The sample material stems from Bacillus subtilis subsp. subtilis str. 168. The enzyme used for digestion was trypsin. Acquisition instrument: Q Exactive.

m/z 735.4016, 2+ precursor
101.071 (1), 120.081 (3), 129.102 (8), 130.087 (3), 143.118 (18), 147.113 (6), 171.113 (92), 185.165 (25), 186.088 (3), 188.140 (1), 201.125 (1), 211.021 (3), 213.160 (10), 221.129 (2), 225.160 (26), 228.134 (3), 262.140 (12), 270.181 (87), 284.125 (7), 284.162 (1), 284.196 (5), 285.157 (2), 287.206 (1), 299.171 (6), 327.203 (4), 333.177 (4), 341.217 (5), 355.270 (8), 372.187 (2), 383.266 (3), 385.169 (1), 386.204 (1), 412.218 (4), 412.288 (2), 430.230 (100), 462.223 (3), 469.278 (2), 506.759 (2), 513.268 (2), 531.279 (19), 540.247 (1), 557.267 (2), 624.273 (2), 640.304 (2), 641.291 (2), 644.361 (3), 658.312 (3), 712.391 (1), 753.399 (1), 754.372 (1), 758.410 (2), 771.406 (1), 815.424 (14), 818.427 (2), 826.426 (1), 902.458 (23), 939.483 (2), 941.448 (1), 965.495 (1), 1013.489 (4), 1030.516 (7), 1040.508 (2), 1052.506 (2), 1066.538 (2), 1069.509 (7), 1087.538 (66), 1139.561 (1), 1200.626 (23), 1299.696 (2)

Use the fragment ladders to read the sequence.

The neutral mass of the precursor (m/z 735.4016, 2+) is 1468.789 Da.

y ions in order from the C-terminus, measured from water plus a proton (19.018):
y1 147.113: +128.095 = K
y2 262.140: +115.027 = D
y3 333.177: +71.037 = A
y4 430.230: +97.053 = P
y5 531.279: +101.049 = T
y6 644.361: +113.082 = L/I
y7 758.410: +114.049 = N
y8 815.424: +57.014 = G
y9 902.458: +87.034 = S
y10 1030.516: +128.058 = Q
y11 1087.538: +57.022 = G
y12 1200.626: +113.088 = L/I
y13 1299.696: +99.070 = V
Remainder from the last y ion to MH+: 170.10 = possibly A + V, or G + L/I (order not shown)

b series from the N-terminal end, starting value H+ (1.007):
b2 171.113: +170.106 = possibly A + V, or G + L/I (order not shown)
b3 270.181: +99.068 = V
b4 383.266: +113.085 = L/I

Combined: {170.106}VLGQSGNLTPADK. These steps give only the mass of each gap. Mass does not tell L from I, so L stands for either.

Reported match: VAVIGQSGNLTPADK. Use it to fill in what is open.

VA accounts for the 170.106 gap (calc. 170.106).
Peptide mass: 1468.789 Da (calculated).

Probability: 99%
Fragment annotation: 101.071 (immonium Q), 129.102 (y1-H2O), 130.087 (y1-NH3), 143.118 (a2), 147.113 (y1), 171.113 (b2), 185.165 (internal VI-CO), 186.088 (internal GQ), 213.160 (internal VI), 228.134 (internal NL), 262.140 (y2), 270.181 (b3), 284.125 (internal PAD), 284.196 (internal AVI), 285.157 (internal GNL), 299.171 (internal IGQ), 333.177 (y3), 341.217 (internal AVIG), 355.270 (a4), 372.187 (internal SGNL), 383.266 (b4), 385.169 (internal TPAD), 386.204 (internal IGQS), 412.218 (y4-H2O), 430.230 (y4), 506.759 (y10-H2O++), 513.268 (y5-H2O), 531.279 (y5), 644.361 (y6), 758.410 (y7), 815.424 (y8), 902.458 (y9), 1013.489 (y10-NH3), 1030.516 (y10), 1087.538 (y11), 1200.626 (y12), 1299.696 (y13)